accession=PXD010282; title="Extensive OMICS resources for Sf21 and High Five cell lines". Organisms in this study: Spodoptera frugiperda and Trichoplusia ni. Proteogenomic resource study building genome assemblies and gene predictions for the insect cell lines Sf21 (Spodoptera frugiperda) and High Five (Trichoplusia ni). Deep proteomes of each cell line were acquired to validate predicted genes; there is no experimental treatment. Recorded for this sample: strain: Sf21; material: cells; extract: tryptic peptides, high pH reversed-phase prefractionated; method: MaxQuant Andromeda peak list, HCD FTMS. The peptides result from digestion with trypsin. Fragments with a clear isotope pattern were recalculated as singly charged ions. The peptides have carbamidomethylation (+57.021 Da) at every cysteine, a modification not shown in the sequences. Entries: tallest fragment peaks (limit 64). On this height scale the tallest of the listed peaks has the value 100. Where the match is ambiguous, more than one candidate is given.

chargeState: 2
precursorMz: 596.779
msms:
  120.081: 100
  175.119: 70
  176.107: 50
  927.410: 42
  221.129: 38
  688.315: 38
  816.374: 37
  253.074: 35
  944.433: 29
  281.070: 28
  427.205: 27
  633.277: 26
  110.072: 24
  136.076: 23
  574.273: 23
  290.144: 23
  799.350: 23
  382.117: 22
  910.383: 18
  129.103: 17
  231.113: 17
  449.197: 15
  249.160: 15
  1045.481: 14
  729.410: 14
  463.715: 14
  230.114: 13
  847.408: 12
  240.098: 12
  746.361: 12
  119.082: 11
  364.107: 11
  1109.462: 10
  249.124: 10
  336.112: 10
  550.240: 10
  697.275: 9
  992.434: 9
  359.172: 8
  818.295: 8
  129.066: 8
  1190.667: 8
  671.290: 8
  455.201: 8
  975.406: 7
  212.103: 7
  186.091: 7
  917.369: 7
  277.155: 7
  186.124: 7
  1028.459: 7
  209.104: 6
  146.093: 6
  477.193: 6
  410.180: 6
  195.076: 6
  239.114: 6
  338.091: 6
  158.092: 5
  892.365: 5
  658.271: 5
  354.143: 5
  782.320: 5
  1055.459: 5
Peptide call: FTQQNFHDR
Chance of being right: 0.99
Mods: none
Elemental formula: C52H73N17O16
Theoretical neutral mass: 1191.5421 Da
Order taken from the database: none
Annotation:
imm. H: 110.07
imm. F: 120.08
y_1-NH3: 158.09
y_1: 175.12
int. TQ-H2O: 212.10
a_2: 221.13
int. TQ: 230.11
b_2-H2O: 231.11
b_2: 249.12
y_2: 290.14
b_3-H2O: 359.17
y_3-NH3: 410.18
y_3: 427.21
y_7-H2O^2+: 463.72
y_4: 574.27
y_5-NH3: 671.29
y_5: 688.32
y_6-NH3: 799.35
y_6: 816.37
y_7-NH3: 927.41
y_7: 944.43
y_8-NH3: 1028.46
y_8: 1045.48